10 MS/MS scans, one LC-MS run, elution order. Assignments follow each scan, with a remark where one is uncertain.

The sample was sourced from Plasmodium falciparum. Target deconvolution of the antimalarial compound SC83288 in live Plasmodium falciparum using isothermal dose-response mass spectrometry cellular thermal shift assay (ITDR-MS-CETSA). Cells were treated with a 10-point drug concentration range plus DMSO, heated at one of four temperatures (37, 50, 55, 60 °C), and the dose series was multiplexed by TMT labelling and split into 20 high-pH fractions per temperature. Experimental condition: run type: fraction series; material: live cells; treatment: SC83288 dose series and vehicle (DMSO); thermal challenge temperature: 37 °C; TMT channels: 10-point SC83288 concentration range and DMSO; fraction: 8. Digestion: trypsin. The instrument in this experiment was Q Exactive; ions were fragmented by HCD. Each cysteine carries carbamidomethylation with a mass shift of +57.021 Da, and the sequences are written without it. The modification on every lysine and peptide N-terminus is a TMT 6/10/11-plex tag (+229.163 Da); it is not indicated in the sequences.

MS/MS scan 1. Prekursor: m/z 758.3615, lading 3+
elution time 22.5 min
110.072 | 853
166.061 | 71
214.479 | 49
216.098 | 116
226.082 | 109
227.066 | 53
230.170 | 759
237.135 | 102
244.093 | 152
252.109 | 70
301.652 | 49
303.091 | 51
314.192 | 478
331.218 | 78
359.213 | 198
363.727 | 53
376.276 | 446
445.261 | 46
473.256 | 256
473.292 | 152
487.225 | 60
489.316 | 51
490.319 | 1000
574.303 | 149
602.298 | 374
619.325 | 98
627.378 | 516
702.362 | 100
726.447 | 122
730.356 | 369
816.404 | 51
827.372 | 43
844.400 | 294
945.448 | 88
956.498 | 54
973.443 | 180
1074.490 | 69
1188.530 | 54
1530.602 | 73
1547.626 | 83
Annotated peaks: [(110.072, "imm. H"), (216.098, "internal TN"), (226.082, "internal NE-18"), (230.170, "tag ion"), (237.135, "internal VH"), (244.093, "internal NE"), (252.109, "internal HN"), (314.192, "y3^2"), (331.218, "a1"), (359.213, "b1"), (363.727, "y4^2"), (376.276, "y1"), (445.261, "a2"), (473.256, "b2"), (473.292, "y2-17"), (490.319, "y2"), (574.303, "a3"), (602.298, "b3"), (627.378, "y3"), (702.362, "a4"), (726.447, "y4"), (730.356, "b4"), (816.404, "a5"), (827.372, "b5-17"), (844.400, "b5"), (945.448, "a6"), (956.498, "y6"), (973.443, "b6"), (1074.490, "b7"), (1188.530, "b8"), (1530.602, "b11-17"), (1547.626, "b11")]
Proposed peptide: ENEQNETNEN(+0.98)DVHNK
Probability: 95%
Bonds covered: 13 of 14; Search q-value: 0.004; Neutral mass: 2272.063 Da; Residues the ladder does not order: N10-D11

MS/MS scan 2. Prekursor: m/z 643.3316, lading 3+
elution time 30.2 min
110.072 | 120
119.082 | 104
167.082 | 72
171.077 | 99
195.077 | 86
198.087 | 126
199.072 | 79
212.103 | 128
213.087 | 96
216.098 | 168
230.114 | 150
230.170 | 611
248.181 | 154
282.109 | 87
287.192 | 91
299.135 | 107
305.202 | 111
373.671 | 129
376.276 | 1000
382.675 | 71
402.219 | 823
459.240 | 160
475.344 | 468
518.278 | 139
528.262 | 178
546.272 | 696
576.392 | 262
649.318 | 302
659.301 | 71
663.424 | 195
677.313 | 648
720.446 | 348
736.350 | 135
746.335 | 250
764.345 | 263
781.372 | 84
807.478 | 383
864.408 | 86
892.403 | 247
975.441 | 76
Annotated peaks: [(198.087, "internal SQ-18"), (212.103, "internal QT-18"), (216.098, "internal SQ"), (230.114, "internal QT"), (230.170, "tag ion"), (287.192, "b1"), (376.276, "y1"), (402.219, "b2"), (459.240, "b3"), (475.344, "y2"), (518.278, "a4"), (528.262, "b4-18"), (546.272, "b4"), (576.392, "y3"), (649.318, "a5"), (659.301, "b5-18"), (663.424, "y4"), (677.313, "b5"), (720.446, "y5"), (736.350, "a6"), (746.335, "b6-18"), (764.345, "b6"), (807.478, "y6"), (864.408, "a7"), (892.403, "b7"), (975.441, "b8-18")]
Proposed peptide: GDGSMSQTQSGSTVK
Probability: 99%
Bonds covered: 13 of 14; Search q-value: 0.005; Neutral mass: 1926.973 Da; Residues the ladder does not order: T8-Q9

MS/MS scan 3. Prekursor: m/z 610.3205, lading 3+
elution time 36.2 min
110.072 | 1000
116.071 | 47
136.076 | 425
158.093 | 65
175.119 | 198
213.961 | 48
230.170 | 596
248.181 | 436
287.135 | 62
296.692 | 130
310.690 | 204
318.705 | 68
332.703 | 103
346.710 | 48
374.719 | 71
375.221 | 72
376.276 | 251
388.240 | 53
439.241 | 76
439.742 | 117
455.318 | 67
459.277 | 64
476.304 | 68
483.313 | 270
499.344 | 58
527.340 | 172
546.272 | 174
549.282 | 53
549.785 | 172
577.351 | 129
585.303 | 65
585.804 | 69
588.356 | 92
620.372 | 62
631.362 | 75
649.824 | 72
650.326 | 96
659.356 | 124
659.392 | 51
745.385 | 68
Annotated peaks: [(136.076, "imm. Y"), (230.170, "tag ion"), (376.276, "y1"), (546.272, "b3"), (577.351, "y3"), (585.303, "y8^2"), (585.804, "y8^2 M+1"), (631.362, "a4"), (659.356, "b4"), (659.392, "y4-17")]
Proposed peptide: DSNIYTNDVSNK selected as M+1
Probability: 40%
Neutral mass: 1827.940 Da (M+1 peak)

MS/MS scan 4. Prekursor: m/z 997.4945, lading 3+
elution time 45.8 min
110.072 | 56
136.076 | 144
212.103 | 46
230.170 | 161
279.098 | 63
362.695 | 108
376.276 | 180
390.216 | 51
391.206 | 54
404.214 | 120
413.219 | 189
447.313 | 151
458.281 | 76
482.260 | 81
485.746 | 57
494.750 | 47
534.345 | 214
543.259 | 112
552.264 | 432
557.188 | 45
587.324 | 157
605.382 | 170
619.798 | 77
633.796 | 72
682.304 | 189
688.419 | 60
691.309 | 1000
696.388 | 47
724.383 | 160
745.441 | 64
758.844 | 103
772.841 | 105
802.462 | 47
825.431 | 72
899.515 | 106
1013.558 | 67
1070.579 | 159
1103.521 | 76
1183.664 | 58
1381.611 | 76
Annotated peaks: [(110.072, "imm. H"), (136.076, "imm. Y"), (212.103, "internal GGP"), (230.170, "tag ion"), (279.098, "internal YD"), (362.695, "b4^2"), (376.276, "y1"), (404.214, "b5-18^2"), (413.219, "b5^2"), (447.313, "y2"), (458.281, "b2"), (482.260, "y8^2"), (485.746, "b6-18^2"), (494.750, "b6^2"), (534.345, "y3"), (543.259, "b7-18^2"), (552.264, "b7^2"), (557.188, "internal YDYD"), (587.324, "b3"), (605.382, "y4"), (633.796, "b8^2"), (682.304, "b9-18^2"), (688.419, "y5-64"), (691.309, "b9^2"), (696.388, "a4"), (724.383, "b4"), (745.441, "y6-64"), (772.841, "b10^2"), (802.462, "y7-64"), (825.431, "b5"), (899.515, "y8-64"), (1013.558, "y10-64"), (1070.579, "y11-64"), (1103.521, "b7"), (1183.664, "y12-64"), (1381.611, "b9")]
Proposed peptide: VEEHTYDYDYVVIGGGPGGM(+15.99)ASAK selected as M+1
Probability: 90%
Alternatives: VEEHTYDYDYVVIGGGP(+15.99)GGMASAK selected as M+1 - 5%
Too few site-determining ions to place the modification firmly.
Bonds covered: 14 of 23; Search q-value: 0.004; Neutral mass: 2989.462 Da (M+1 peak); Residues the ladder does not order: V1-E2, V11-G16, P17-M20

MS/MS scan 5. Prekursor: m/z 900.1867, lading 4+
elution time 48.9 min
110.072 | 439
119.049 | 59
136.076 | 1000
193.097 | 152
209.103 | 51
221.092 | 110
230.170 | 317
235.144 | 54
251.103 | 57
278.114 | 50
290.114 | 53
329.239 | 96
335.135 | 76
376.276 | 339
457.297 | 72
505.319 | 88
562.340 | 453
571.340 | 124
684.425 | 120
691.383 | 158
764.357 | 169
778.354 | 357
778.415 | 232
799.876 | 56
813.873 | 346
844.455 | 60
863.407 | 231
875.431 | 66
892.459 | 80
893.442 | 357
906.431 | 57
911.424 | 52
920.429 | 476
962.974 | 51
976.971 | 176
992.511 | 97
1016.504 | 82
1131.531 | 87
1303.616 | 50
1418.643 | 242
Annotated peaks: [(110.072, "imm. H"), (136.076, "imm. Y"), (193.097, "internal GY-28"), (209.103, "internal HA"), (221.092, "internal GY"), (230.170, "tag ion"), (278.114, "internal NY"), (329.239, "b1"), (335.135, "internal YGN"), (376.276, "y1"), (457.297, "b2"), (505.319, "y2"), (562.340, "y3"), (571.340, "b3"), (684.425, "b4"), (691.383, "y4"), (778.354, "b12^2"), (778.415, "y5"), (813.873, "b13^2"), (844.455, "b5"), (863.407, "b14^2"), (875.431, "y6-18"), (893.442, "y6"), (911.424, "b15-18^2"), (920.429, "b15^2"), (976.971, "b16^2"), (992.511, "y7"), (1016.504, "b7"), (1131.531, "b8"), (1303.616, "b10"), (1418.643, "b11")]
Proposed peptide: VQNLCGN(+0.98)DTADHAVNIVGYGNYVN(+0.98)SEGEK
Probability: 95%
Bonds covered: 21 of 28; Neutral mass: 3596.718 Da; Residues the ladder does not order: G6-N7, T9-A10, V17-Y22

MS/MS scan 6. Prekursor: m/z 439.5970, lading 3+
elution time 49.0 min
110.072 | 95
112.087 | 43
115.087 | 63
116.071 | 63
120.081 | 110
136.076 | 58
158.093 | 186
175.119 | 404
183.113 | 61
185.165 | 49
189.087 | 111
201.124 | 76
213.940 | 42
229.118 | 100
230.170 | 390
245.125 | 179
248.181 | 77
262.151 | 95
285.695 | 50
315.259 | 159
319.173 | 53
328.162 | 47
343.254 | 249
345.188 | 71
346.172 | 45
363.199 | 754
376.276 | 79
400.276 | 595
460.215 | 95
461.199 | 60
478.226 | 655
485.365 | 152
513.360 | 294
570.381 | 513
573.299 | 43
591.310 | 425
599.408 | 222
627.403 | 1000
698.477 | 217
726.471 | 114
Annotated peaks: [(112.087, "imm. R-17"), (158.093, "y1-17"), (175.119, "y1"), (189.087, "internal TS"), (201.124, "internal LD-28"), (229.118, "internal LD"), (230.170, "tag ion"), (245.125, "y2-17"), (262.151, "y2"), (315.259, "a1"), (343.254, "b1"), (345.188, "y3-18"), (346.172, "y3-17"), (363.199, "y3"), (400.276, "b2"), (460.215, "y4-18"), (461.199, "y4-17"), (478.226, "y4"), (485.365, "a3"), (513.360, "b3"), (570.381, "b4"), (573.299, "y5-18"), (591.310, "y5"), (599.408, "a5"), (627.403, "b5"), (698.477, "a6"), (726.471, "b6")]
Proposed peptide: IGLGGVLDTSR
Probability: 99%
Bonds covered: 10 of 10; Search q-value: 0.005; Neutral mass: 1315.769 Da; Residues the ladder does not order: none

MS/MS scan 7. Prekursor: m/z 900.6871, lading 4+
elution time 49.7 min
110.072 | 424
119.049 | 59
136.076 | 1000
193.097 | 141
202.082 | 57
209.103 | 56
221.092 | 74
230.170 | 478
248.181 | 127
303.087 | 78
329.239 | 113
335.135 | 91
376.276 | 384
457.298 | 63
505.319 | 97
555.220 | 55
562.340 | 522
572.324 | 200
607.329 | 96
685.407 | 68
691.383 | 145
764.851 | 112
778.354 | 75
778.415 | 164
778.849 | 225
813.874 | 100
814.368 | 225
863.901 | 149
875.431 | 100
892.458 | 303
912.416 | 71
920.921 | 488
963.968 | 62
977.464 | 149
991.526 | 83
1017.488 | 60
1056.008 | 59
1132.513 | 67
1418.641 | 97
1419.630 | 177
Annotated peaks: [(110.072, "imm. H"), (136.076, "imm. Y"), (193.097, "internal GY-28"), (202.082, "internal NS"), (209.103, "internal HA"), (221.092, "internal GY"), (230.170, "tag ion"), (329.239, "b1"), (335.135, "internal YGN"), (376.276, "y1"), (457.298, "b2"), (505.319, "y2"), (562.340, "y3"), (572.324, "b3"), (685.407, "b4"), (691.383, "y4"), (778.415, "y5"), (778.849, "b12^2"), (814.368, "b13^2"), (863.901, "b14^2"), (875.431, "y6-17"), (892.458, "y6"), (912.416, "b15-17^2"), (920.921, "b15^2"), (977.464, "b16^2"), (991.526, "y7"), (1017.488, "b7"), (1132.513, "b8"), (1419.630, "b11")]
Proposed peptide: VQN(+0.98)LCGDDTADHAVNIVGYGNYVNSEGEK selected as M+2
Probability: 90%
Bonds covered: 19 of 28; Neutral mass: 3598.719 Da (M+2 peak); Residues the ladder does not order: C5-D7, T9-D11, V17-Y22

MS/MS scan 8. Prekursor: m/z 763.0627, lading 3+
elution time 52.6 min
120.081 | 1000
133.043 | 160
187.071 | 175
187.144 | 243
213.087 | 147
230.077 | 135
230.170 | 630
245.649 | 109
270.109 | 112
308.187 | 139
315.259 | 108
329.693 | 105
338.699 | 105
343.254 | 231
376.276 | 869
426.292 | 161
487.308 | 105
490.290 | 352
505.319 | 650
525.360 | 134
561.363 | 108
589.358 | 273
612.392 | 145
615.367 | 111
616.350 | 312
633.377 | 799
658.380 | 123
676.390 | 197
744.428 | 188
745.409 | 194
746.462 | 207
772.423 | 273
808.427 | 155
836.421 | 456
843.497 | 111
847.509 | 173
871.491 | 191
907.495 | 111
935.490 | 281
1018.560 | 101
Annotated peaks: [(120.081, "imm. F"), (133.043, "imm. C(cam)"), (187.071, "internal GE"), (230.077, "internal N(+0.98)GG"), (230.170, "tag ion"), (308.187, "y3-18^2"), (315.259, "a1"), (343.254, "b1"), (376.276, "y1"), (426.292, "b2-64"), (487.308, "y2-18"), (490.290, "b2"), (505.319, "y2"), (525.360, "b3-64"), (561.363, "a3"), (589.358, "b3"), (612.392, "b4-64"), (615.367, "y3-18"), (616.350, "y3-17"), (633.377, "y3"), (658.380, "b4-18"), (676.390, "b4"), (746.462, "y4"), (772.423, "b5-64"), (808.427, "a5"), (836.421, "b5"), (847.509, "y5"), (871.491, "b6-64"), (907.495, "a6"), (935.490, "b6"), (1018.560, "b7-64")]
Proposed peptide: LM(+15.99)VSCVFN(+0.98)GGETIQEK
Probability: 90%
Bonds covered: 11 of 15; Neutral mass: 2286.166 Da; Residues the ladder does not order: F7-E11

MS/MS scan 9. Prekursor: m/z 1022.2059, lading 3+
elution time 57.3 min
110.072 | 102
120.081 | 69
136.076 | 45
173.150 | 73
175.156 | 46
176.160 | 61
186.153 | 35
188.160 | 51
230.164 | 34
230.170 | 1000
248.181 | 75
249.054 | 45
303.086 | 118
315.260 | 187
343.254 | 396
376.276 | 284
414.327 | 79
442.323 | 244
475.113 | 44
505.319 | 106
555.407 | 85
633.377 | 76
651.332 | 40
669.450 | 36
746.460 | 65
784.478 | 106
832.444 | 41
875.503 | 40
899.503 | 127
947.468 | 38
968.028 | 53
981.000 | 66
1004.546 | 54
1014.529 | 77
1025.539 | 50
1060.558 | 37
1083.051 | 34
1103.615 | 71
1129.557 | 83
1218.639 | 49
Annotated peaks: [(230.170, "tag ion"), (315.260, "a1"), (343.254, "b1"), (376.276, "y1"), (414.327, "a2"), (442.323, "b2"), (505.319, "y2"), (555.407, "b3"), (633.377, "y3"), (669.450, "b4"), (746.460, "y4"), (784.478, "b5"), (875.503, "y5"), (899.503, "b6"), (968.028, "y12^2"), (981.000, "b13^2"), (1004.546, "y6"), (1014.529, "b7"), (1025.539, "y13^2"), (1083.051, "y14^2"), (1103.615, "y7"), (1129.557, "b8"), (1218.639, "y8")]
Proposed peptide: LVLNDDN(+0.98)DIMKDDVEELQEK selected as M+1
Probability: 90%
Bonds covered: 16 of 19; Neutral mass: 3063.596 Da (M+1 peak); Residues the ladder does not order: I9-D12

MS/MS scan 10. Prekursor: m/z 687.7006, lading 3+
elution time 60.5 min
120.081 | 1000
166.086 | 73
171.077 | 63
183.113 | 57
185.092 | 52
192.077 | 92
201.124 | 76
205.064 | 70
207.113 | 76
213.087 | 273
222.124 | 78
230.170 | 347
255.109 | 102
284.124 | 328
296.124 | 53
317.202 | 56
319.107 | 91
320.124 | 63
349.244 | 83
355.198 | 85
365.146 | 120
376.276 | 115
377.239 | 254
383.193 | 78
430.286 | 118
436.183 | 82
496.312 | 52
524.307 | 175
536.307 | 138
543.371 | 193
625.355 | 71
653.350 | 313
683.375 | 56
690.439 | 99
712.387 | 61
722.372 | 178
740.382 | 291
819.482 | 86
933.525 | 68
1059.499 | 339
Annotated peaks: [(120.081, "imm. F"), (230.170, "tag ion"), (317.202, "b1"), (376.276, "y1"), (430.286, "b2"), (536.307, "y2"), (543.371, "b3"), (683.375, "y3"), (690.439, "b4"), (819.482, "b5"), (933.525, "b6")]
Proposed peptide: SLLFENVTDEFCK selected as M+1
Probability: 99%
Bonds covered: 9 of 12; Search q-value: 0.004; Neutral mass: 2060.080 Da (M+1 peak); Residues the ladder does not order: V7-E10